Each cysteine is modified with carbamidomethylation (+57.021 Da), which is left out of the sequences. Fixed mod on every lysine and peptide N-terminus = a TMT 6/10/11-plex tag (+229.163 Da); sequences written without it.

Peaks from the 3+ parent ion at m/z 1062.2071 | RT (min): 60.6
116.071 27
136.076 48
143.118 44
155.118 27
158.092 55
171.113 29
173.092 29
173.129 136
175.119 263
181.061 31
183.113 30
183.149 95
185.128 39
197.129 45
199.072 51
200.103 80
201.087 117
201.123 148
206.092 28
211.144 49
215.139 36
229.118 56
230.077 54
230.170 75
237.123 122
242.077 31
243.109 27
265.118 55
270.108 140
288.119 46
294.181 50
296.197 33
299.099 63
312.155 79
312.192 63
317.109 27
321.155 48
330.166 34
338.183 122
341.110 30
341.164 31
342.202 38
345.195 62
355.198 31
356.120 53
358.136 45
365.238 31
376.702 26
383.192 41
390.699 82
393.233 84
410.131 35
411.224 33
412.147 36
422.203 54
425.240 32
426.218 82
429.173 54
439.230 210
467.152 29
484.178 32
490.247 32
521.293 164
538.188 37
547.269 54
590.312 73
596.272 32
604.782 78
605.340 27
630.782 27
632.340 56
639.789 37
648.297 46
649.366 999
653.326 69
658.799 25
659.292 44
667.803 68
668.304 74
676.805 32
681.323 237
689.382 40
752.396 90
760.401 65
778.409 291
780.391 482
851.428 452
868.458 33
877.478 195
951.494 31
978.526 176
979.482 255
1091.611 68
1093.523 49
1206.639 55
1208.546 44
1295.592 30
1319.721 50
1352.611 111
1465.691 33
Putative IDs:
#1 YQCVAQNDSGIAESILDLTVEPITYR, firm
Share of listed intensity explained: 81%
Source protein: Isoform 3 of Titin (Ttn, A2ASS6-3)
Location: 4185-4210
Taxon: Mus musculus
Residues the ladder does not order: A12-I15, P22-I23
Peak identities: immonium Y = 136.076; int. VA-CO = 143.118; y1-NH3+ = 158.092; int. VA = 171.113; int. AE-CO = 173.092; int. SI-CO = 173.129; y1+ = 175.119; int. SI-H2O = 183.113; int. PI-CO = 183.149; int. IA = 185.128; int. LT-H2O = 197.129; int. AQ = 200.103; int. AE = 201.087; int. SI = 201.123; int. PI = 211.144; int. LT = 215.139; int. LD = 229.118; int. ND = 230.077; tag ion = 230.170; int. TY-CO = 237.123; int. QN = 243.109; int. TY = 265.118; int. AES-H2O = 270.108; int. AES = 288.119; int. PIT-H2O = 294.181; int. NDS-H2O = 299.099; int. ESI-H2O = 312.155; int. PIT = 312.192; int. NDS = 317.109; y2-NH3+ = 321.155; int. ESI = 330.166; y2+ = 338.183; int. ILD = 342.202; int. QND = 358.136; a1+ = 365.238; b1+ = 393.233; y3-NH3+ = 422.203; int. AQND = 429.173; y3+ = 439.230; b2+ = 521.293; y5-NH3+ = 632.340; y5+ = 649.366; a3+ = 653.326; b3+ = 681.323; a4+ = 752.396; y6-H2O+ = 760.401; y6+ = 778.409; b4+ = 780.391; b5+ = 851.428; y7+ = 877.478; a6+ = 951.494; y8+ = 978.526; b6+ = 979.482; y9+ = 1091.611; b7+ = 1093.523; y10+ = 1206.639; b8+ = 1208.546; b9+ = 1295.592; y11+ = 1319.721; b10+ = 1352.611; b11+ = 1465.691

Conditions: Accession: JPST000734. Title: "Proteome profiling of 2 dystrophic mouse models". The sample comes from Mus musculus. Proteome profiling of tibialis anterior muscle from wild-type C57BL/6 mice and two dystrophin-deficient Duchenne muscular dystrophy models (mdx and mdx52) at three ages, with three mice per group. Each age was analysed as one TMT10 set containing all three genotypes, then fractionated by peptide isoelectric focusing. Sample conditions: strain: C57BL/6 background; material: tibialis anterior muscle; health: mixed: healthy and Duchenne muscular dystrophy models; multiplexed genotypes: wild type, mdx, mdx52 (3 mice each); fraction: IEF fraction 10. Digestion was done with trypsin. MS2 spectra: HCD, acquired on Q Exactive.